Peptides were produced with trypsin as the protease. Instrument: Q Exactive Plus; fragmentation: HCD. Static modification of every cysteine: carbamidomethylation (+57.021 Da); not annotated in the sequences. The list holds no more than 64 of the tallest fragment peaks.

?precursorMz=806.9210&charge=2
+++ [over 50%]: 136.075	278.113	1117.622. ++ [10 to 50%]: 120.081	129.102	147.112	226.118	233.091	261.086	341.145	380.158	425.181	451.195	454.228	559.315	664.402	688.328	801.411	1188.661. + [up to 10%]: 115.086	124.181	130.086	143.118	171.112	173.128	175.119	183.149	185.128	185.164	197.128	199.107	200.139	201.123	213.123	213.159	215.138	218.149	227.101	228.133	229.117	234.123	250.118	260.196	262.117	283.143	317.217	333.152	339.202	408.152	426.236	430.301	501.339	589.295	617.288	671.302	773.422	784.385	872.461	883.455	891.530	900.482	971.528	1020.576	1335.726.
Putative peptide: YNFAPENIYALVAK (99%)
Mods: none; Molecular formula: C77H113N17O21; Monoisotopic mass: 1611.8297 Da; Share of listed intensity explained: 76%; Backbone bonds with an ion: 11 of 13; Neutral mass: 1611.827 Da
Labelled peaks: 120.081: Imm-F, 129.102: y1-18, 130.086: y1-17, 136.075: Imm-Y, 143.118: internal VA-28, 147.112: y1, 171.112: internal VA, 185.128: internal AL, 185.164: internal LV-28, 199.107: internal PE-28, 200.139: y2-18, 201.123: y2-17, 213.159: internal LV, 218.149: y2, 227.101: internal PE, 228.133: internal NI, 234.123: internal NF-28, 250.118: a2, 261.086: b2-17, 262.117: internal NF, 278.113: b2, 317.217: y3, 333.152: internal NFA, 341.145: internal PEN, 408.152: b3-17, 425.181: b3, 430.301: y4, 454.228: internal PENI, 501.339: y5, 559.315: y10^2+, 617.288: internal PENIY, 664.402: y6, 688.328: internal PENIYA, 891.530: y8, 1020.576: y9, 1117.622: y10, 1188.661: y11, 1335.726: y12